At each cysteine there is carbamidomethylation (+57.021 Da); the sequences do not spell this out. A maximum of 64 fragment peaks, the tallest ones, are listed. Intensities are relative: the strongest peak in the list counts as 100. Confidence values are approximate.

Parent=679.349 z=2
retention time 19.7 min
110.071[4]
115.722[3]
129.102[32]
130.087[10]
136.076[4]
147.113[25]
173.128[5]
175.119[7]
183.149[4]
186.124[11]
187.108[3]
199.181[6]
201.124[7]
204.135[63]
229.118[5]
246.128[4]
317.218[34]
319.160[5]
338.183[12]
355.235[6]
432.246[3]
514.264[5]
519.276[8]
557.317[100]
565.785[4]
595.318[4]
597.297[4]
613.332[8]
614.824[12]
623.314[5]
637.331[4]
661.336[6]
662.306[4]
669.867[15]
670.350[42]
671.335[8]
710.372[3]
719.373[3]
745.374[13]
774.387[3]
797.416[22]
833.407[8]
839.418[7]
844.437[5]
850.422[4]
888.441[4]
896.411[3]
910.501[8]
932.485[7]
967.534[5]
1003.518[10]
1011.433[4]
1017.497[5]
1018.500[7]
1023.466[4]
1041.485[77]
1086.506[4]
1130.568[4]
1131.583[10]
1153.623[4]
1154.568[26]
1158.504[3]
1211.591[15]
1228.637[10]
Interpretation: EDLRVPESDIGK - 99%
Modified residues: none | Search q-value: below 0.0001 | Neutral mass: 1356.683 Da
Assigned peaks: 147.113 (y1), 204.135 (y2), 317.218 (y3), 432.246 (y4), 519.276 (y5), 745.374 (y7), 844.437 (y8), 557.317 (y10^2), 614.824 (y11^2), 514.264 (b4), 613.332 (b5), 839.418 (b7), 1041.485 (b9), 1154.568 (b10), 1211.591 (b11), 129.102 (y1-18), 130.087 (y1-17), 186.124 (y2-18), 187.108 (y2-17), 595.318 (b5-18), 1023.466 (b9-18), 597.297 (b11-18^2), 670.350 (parent-18^2), 201.124 (int DL-28), 229.118 (int DL)

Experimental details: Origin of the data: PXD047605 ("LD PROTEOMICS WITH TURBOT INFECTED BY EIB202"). The sample was prepared from Scophthalmus maximus. The sample: material: liver lipid droplets; time: 48 hours post-injection; treatment: PBS injection (control). enzyme=trypsin. Note that the data were acquired on Q Exactive HF with HCD fragmentation.